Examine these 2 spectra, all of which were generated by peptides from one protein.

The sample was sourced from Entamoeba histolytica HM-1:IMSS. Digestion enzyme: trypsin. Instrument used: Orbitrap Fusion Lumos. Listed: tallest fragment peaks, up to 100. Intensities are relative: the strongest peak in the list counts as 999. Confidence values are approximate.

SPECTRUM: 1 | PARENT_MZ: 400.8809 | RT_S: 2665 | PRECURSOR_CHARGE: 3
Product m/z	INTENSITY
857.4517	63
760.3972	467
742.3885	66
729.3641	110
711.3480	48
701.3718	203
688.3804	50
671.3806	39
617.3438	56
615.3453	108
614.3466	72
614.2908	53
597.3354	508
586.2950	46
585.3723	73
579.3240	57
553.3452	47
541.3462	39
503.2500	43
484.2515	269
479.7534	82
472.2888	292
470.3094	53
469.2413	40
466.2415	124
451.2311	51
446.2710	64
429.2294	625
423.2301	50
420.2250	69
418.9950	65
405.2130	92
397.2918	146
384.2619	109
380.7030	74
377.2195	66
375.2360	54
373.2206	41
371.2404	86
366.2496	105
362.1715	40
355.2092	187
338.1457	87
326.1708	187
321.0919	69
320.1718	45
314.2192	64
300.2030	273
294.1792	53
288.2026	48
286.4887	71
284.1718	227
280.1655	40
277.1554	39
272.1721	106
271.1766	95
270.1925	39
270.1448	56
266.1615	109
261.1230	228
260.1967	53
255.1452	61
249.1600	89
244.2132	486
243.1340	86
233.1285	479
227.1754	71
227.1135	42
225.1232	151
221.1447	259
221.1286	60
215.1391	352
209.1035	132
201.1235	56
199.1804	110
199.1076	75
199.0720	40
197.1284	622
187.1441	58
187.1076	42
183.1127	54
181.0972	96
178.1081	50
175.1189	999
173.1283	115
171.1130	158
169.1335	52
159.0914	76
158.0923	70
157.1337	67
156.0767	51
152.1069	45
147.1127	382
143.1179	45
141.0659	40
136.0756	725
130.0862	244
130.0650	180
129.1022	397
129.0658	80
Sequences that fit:
- ELTPYLEAHK: 99%
Annotation:
mz,ion
129.10,y1-H2O
130.09,y1-NH3
136.08,immonium Y
147.11,y1
178.11,y3(2+)
215.14,a2
225.12,b2-H2O
243.13,b2
266.16,y2-H2O
284.17,y2
286.49,y7(3+)
320.17,y8(3+)
326.17,b3-H2O
338.15,internal EAH
355.21,y3
362.17,internal TPY
380.70,y6(2+)
420.23,y7-H2O(2+)
429.23,y7(2+)
451.23,internal LEAH
466.24,y4-H2O
479.75,y8(2+)
484.25,y4
503.25,internal PYLE
579.32,y5-H2O
597.34,y5
711.35,internal PYLEAH
742.39,y6-H2O
760.40,y6
857.45,y7

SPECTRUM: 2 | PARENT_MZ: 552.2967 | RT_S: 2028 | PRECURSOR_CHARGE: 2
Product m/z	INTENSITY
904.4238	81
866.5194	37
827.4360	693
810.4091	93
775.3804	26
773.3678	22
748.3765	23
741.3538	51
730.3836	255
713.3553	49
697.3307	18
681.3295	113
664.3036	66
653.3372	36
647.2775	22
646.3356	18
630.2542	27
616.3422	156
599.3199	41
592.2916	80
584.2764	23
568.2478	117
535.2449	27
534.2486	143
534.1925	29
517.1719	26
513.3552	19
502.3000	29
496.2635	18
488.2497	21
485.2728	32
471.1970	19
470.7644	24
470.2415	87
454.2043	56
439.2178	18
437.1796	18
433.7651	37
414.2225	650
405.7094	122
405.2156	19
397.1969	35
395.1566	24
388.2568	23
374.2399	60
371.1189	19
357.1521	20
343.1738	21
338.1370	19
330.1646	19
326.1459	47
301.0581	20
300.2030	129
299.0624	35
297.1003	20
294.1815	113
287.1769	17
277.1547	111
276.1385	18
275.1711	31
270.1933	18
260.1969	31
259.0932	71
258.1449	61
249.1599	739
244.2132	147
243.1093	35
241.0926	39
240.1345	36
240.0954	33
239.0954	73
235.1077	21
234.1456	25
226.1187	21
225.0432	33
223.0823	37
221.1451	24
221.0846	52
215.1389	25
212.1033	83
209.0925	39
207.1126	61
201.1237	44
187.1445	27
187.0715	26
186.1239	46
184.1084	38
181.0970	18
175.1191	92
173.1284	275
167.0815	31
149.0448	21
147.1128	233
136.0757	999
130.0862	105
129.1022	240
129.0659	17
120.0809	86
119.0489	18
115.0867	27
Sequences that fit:
- YLPNNQNIK: 99%
Annotation:
mz,ion
129.10,y1-H2O
130.09,y1-NH3
136.08,immonium Y
147.11,y1
184.11,internal PN-CO
212.10,internal PN
243.11,internal NQ
249.16,a2
260.20,y2
277.15,b2
326.15,internal PNN
357.15,internal NNQ
374.24,y3
405.71,y7-NH3(2+)
414.22,y7(2+)
454.20,internal PNNQ
470.24,b4-H2O
470.76,y8(2+)
471.20,internal NNQN
485.27,y4-NH3
488.25,b4
502.30,y4
568.25,internal PNNQN
599.32,y5-NH3
616.34,y5
681.33,internal PNNQNI
713.36,y6-NH3
730.38,y6
810.41,y7-NH3
827.44,y7

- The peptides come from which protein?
  Vacuolar protein sorting 26 (EHI_162540, C4MAP0).

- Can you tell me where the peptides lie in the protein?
  YLPNNQNIK (44-52), ELTPYLEAHK (150-159).

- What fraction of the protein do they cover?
  The coverage comes to 19 of 471 residues, or 4%.